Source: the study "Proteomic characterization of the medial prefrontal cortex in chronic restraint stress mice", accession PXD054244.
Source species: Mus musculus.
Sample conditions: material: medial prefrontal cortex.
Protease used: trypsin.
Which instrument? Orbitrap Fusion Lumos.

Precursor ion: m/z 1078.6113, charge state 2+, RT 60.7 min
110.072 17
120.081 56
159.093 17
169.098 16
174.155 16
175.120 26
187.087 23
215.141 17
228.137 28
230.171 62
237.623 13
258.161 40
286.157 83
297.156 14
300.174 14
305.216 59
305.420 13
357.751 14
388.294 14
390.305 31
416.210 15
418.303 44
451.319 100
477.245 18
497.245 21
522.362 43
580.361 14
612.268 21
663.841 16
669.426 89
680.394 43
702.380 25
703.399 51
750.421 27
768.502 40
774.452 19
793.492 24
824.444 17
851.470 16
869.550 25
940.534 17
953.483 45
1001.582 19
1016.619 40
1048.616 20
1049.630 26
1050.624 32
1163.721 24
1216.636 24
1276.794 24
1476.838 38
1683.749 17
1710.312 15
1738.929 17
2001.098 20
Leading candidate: [TMTpro]-LFDIFSQQVATVIQSR
Match probability: 0.99
Theoretical neutral mass: 2155.1962 Da; Share of listed intensity explained: 27%; Bonds covered: 8 of 15; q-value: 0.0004; Residues the ladder does not order: F2-D3, S6-Q7, Q8-V9, T11-S15
Ions assigned: 175.120 (y1), 703.399 (y6), 774.452 (y7), 1001.582 (y9), 1476.838 (y13), 1738.929 (y15), 418.303 (b1), 680.394 (b3), 793.492 (b4), 940.534 (b5), 390.305 (a1), 120.081 (imm. F), 305.216 (cleaved tag)